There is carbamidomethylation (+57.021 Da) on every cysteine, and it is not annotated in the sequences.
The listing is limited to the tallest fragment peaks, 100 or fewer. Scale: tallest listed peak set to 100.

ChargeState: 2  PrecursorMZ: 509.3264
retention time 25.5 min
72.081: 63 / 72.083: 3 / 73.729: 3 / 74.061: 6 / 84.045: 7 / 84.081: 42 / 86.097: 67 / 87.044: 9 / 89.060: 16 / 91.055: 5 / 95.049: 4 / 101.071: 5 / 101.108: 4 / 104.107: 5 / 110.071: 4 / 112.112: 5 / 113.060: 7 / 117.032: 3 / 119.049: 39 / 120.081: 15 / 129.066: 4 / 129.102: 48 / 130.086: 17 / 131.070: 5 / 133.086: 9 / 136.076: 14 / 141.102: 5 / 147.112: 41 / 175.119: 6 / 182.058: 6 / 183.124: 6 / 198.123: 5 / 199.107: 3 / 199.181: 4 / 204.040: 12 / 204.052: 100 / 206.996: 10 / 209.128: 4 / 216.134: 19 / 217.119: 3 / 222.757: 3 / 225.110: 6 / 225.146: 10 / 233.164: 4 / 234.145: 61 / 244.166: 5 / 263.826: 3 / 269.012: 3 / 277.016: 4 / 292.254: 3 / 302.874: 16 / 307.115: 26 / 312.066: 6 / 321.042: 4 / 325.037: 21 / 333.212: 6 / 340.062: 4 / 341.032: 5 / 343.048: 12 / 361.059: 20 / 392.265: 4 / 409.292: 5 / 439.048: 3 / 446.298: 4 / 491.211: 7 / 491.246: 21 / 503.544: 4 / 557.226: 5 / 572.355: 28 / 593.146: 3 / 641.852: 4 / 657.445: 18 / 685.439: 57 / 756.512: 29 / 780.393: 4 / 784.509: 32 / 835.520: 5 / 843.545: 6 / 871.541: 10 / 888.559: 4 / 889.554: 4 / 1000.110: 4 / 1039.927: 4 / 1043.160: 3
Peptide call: [Delta:H(2)C(2)]-RLIYLVSK
Match probability: 85%
Close rivals: something unlisted, 15%
Modified residues: an acetaldehyde adduct on the N-terminus | Precursor error: -0.0 ppm | Share of listed intensity explained: 52% | Bonds covered: 6 of 7 | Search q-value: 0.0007
Annotation:
- 72.081: imm(V)
- 84.081: imm(K-17)
- 86.097: imm(L/I)
- 101.108: imm(K)
- 129.102: y1-18
- 130.086: y1-17
- 136.076: imm(Y)
- 147.112: y1
- 183.124: b1
- 216.134: y2-18
- 217.119: y2-17
- 234.145: y2
- 333.212: y3
- 392.265: b3-17
- 409.292: b3
- 446.298: y4
- 572.355: b4
- 657.445: a5
- 685.439: b5
- 756.512: a6
- 784.509: b6
- 835.520: y7
- 843.545: a7
- 871.541: b7

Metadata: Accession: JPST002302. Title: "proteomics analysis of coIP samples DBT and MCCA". Species: Mus musculus. Heart lysates in RIPA buffer immunoprecipitated with anti-DBT, anti-MCCA or IgG on protein G beads; tryptic peptides analysed label-free by nanoLC C18 on Q Exactive HF, positive ESI, data-dependent acquisition. The sample: genotype: wild type; treatment: IgG control pull-down. Protein cleavage by trypsin. Fragmentation method: HCD.